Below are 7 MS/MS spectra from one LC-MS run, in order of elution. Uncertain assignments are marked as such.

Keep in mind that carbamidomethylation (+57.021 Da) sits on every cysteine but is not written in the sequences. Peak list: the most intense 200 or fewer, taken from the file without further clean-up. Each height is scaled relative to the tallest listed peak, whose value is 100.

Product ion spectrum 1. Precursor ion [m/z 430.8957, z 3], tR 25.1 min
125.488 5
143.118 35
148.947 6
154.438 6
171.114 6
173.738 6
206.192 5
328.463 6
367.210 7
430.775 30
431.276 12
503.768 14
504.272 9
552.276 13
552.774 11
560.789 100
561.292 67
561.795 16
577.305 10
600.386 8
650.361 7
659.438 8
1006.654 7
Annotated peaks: 577.305 y5; 367.210 y6(2+); 503.768 y8(2+); 560.789 y9(2+); 171.114 b2; 552.276 y9-17(2+); 143.118 a2; 504.272 y8(2+) M+1; 552.774 y9-17(2+) M+1; 561.292 y9(2+) M+1; 561.795 y9(2+) M+2
Likeliest peptide: GINCIRPFGTR
ID confidence: 85%
Matched intensity: 73%

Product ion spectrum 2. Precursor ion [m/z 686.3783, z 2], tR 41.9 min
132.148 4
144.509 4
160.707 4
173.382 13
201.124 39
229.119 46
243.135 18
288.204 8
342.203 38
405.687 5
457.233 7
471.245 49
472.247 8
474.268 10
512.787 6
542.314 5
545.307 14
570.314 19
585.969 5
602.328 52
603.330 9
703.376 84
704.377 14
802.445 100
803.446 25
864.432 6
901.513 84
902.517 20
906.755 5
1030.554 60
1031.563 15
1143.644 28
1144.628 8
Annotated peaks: 288.204 y2; 474.268 y4; 545.307 y5; 602.328 y6; 703.376 y7; 802.445 y8; 901.513 y9; 1030.554 y10; 1143.644 y11; 229.119 b2; 342.203 b3; 471.245 b4; 570.314 b5; 201.124 a2; 243.135 LE internal; 472.247 b4 M+1; 603.330 y6 M+1; 704.377 y7 M+1; 803.446 y8 M+1; 902.517 y9 M+1; 1031.563 y10 M+1
Likeliest peptide: DILEVVTGAGERL
ID confidence: 99%
Matched intensity: 91%

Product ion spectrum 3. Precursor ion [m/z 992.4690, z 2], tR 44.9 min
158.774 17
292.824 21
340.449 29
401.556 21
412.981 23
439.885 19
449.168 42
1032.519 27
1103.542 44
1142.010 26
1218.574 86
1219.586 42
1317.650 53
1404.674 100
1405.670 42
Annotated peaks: 1032.519 y8; 1103.542 y9; 1218.574 y10; 1317.650 y11; 1404.674 y12; 449.168 b4-18; 1219.586 y10 M+1; 1405.670 y12 M+1
Likeliest peptide: DYSTLSVDASN(deam)LWENIR
ID confidence: 65%
Also possible: DYSTLSVDASNLWEN(deam)IR 20%

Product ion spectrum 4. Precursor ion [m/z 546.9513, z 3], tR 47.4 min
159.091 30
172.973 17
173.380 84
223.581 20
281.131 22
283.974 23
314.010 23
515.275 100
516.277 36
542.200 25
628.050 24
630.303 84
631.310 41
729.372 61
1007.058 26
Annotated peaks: 515.275 y4; 630.303 y5; 729.372 y6; 159.091 imm W; 516.277 y4 M+1; 631.310 y5 M+1
Likeliest peptide: ATNPLWQVVDGPWR
ID confidence: 60%

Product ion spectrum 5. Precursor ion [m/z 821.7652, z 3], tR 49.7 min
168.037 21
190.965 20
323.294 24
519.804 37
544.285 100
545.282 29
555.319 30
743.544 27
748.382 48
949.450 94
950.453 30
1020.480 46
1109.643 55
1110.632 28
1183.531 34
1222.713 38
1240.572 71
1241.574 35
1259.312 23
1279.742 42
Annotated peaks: 544.285 y5; 748.382 y7; 949.450 y9; 1020.480 y10; 1183.531 y11; 1240.572 y12; 519.804 b9(2+); 1109.643 b10; 555.319 b10(2+); 1222.713 b11; 1279.742 b12; 950.453 y9 M+1; 1241.574 y12 M+1
Likeliest peptide: LRLDQVLEAAIGYASNGFPASNR with an M+1 precursor
ID confidence: 90%
Matched intensity: 79%

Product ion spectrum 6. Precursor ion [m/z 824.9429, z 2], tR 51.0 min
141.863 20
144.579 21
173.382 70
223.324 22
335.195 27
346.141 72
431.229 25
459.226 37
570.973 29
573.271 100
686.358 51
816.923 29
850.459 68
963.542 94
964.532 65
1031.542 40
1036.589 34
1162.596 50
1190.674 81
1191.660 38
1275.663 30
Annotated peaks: 335.195 y3; 850.459 y8; 963.542 y9; 1190.674 y11; 346.141 b3; 459.226 b4; 573.271 b5; 686.358 b6; 431.229 a4
Likeliest peptide: (+26)-FGDINILDSSLLTSK
ID confidence: 40%

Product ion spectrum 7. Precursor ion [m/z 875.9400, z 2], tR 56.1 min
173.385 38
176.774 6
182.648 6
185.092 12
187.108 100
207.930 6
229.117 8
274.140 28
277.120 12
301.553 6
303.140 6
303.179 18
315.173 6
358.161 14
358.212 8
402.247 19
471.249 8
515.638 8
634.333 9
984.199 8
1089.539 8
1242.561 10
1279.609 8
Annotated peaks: 187.108 y2; 274.140 y3; 277.120 b2; 634.333 b5; 1279.609 b12; 1089.539 b10-18; 185.092 SP internal; 358.212 LPF internal
Likeliest peptide: FELPFLASAMDGVVSPA
ID confidence: 90%
Matched intensity: 53%

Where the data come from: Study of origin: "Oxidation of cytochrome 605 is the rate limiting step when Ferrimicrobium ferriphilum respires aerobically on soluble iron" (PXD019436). The biological source of the sample is Ferrimicrobium acidiphilum DSM 19497. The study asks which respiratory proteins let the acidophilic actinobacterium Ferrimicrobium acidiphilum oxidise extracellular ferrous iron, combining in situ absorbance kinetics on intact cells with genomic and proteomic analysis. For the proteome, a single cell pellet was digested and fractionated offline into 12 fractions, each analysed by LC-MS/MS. The sample: strain: DSM 19497; material: cells. Enzyme used for proteolysis: trypsin. Instrument = Orbitrap Fusion; fragmentation = HCD.